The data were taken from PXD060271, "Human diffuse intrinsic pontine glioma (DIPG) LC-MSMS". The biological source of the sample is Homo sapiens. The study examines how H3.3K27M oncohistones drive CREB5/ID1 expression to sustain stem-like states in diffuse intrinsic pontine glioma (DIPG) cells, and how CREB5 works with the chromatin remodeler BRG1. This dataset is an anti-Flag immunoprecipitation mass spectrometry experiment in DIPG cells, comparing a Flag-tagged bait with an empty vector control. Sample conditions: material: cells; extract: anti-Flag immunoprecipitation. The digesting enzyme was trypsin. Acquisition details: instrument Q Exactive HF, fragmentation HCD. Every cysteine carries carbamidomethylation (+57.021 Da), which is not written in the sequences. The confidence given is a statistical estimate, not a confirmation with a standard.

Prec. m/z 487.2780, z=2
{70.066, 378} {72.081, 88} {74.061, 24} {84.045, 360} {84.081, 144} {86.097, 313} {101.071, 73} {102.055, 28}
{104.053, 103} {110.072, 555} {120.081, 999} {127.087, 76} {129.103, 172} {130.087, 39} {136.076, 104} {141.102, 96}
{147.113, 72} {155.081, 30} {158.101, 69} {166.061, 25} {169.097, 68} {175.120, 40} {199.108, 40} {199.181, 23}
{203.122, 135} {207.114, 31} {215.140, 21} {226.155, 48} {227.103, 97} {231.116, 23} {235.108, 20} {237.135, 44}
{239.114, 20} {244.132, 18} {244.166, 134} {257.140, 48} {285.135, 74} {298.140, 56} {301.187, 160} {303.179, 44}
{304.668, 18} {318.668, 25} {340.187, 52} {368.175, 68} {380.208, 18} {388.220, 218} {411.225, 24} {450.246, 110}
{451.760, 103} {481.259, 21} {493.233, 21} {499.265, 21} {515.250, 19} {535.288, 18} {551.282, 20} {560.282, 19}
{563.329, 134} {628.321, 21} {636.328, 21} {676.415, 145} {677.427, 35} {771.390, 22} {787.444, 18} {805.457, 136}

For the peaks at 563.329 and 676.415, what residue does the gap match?
With a residue mass of 113.084, leucine or isoleucine (L/I) matches the gap of 113.086.

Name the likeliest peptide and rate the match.
APELLFGAR (confidence 0.99)

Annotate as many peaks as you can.
70.066 is P immonium, 84.045 is E-H2O immonium, 86.097 is L/I immonium, 102.055 is E immonium, 120.081 is F immonium, 141.102 is a2, 169.097 is b2, 175.120 is y1, 199.108 is internal-PE-CO, 227.103 is internal-PE, 298.140 is b3, 303.179 is y3, 340.187 is internal-PEL, 411.225 is b4, 450.246 is y4, 451.760 is y8++, 563.329 is y5, 676.415 is y6, 787.444 is y7-H2O, 805.457 is y7

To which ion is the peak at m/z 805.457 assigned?
m/z 805.457 = y7; the last 7 residues (ELLFGAR), charge 1+.

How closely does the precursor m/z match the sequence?
That is an error of +2.2 ppm, since the calculated m/z is 487.2769.

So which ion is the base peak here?
m/z: 120.081 | Ion: F immonium | Description: the immonium ion of phenylalanine

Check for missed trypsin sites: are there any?
The peptide contains none.